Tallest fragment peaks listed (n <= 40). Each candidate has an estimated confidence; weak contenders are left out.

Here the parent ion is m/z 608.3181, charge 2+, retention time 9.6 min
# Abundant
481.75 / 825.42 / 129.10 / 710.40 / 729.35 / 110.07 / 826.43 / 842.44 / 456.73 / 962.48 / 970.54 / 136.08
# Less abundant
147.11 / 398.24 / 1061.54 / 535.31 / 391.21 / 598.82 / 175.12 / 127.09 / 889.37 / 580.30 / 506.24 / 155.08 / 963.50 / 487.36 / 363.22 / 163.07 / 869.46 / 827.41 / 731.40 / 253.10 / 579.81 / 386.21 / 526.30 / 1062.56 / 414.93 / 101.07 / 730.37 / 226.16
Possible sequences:
1) GPVHDGGPLGGPR, almost certain, 99%
Modified residues: none | Calculated monoisotopic mass: 1214.6156 Da | Precursor error: +5.0 ppm | Matched intensity: 48% | Backbone bonds with an ion: 7 of 12 | Source protein: Penicillin binding protein transpeptidase domain (DEACI_2550, A0A8S0X5R9) | Location: 550-562 | Species: Acididesulfobacillus acetoxydans | Neutral mass: 1214.622 Da | Order not shown by the fragments: G6-L9, G10-P12
Peaks accounted for: imm(H) = 110.07 | a2 = 127.09 | b2 = 155.08 | y1 = 175.12 | a3 = 226.16 | a4 = 363.22 | y4 = 386.21 | b4 = 391.21 | y10 2+ = 481.75 | b5 = 506.24 | y12 2+ = 579.81 | y8 = 710.40 | y9 = 825.42 | y10 = 962.48 | y11 = 1061.54

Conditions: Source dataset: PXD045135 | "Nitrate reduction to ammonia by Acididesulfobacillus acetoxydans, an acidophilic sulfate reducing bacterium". Organism of origin: Acididesulfobacillus acetoxydans. Conditions of this sample: strain: DSM 29876; material: cells; medium: anoxic basal medium with glycerol and yeast extract; time: mid-exponential phase; treatment: sulfate as electron acceptor (20 mM sulfate). Peptides were produced with trypsin as the protease. Tandem mass spectra were obtained on Orbitrap Exploris 480 by means of HCD fragmentation.